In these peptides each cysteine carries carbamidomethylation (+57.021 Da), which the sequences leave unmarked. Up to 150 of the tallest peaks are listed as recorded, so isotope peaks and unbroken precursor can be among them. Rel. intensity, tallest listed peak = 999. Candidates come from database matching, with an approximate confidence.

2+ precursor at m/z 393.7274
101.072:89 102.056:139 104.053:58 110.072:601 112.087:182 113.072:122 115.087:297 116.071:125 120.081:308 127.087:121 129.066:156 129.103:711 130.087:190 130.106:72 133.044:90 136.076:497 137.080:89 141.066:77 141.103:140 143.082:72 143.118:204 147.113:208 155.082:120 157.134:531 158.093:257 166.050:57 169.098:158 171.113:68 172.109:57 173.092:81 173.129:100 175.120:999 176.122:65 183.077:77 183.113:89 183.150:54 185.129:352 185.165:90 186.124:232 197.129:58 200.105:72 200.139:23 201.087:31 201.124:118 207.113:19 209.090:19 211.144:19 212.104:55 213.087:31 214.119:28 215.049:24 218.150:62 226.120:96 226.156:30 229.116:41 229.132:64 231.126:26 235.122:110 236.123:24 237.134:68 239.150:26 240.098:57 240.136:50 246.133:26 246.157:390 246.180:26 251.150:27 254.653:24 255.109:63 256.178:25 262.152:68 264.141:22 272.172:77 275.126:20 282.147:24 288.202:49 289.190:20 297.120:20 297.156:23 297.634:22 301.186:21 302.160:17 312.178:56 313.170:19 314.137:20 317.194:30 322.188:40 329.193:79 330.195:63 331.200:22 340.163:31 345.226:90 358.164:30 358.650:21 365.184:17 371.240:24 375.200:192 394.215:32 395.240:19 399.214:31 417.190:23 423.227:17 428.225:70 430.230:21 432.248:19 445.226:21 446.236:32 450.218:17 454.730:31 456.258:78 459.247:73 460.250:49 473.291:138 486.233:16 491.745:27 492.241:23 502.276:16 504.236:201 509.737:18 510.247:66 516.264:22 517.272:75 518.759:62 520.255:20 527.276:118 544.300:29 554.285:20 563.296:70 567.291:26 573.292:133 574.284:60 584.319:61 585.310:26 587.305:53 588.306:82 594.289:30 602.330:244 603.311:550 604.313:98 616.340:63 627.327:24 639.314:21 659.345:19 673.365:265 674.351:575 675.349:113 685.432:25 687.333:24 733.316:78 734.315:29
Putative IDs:
1) LAEQGIR - 0.98
Chemical formula: C33H59N11O11 | Share of listed intensity explained: 23% | Bonds covered: 5 of 6 | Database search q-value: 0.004 | Neutral mass: 785.440 Da | Order not fixed by the main ion series: E3-Q4
Fragment ions:
y1	175.120
y2	288.202
y3	345.226
y5	602.330
y6	673.365
b2	185.129
y1-17	158.093
y4-17	456.258
y5-18	584.319
a2	157.134
imm. Q	101.072
imm. E	102.056
imm. R-17	112.087
y1 isotope	176.122

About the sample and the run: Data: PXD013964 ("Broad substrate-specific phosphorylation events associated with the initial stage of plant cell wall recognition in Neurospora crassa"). The sample material stems from Neurospora crassa. Proteins were subjected to digestion with trypsin. Measurements were performed with Q Exactive as the instrument.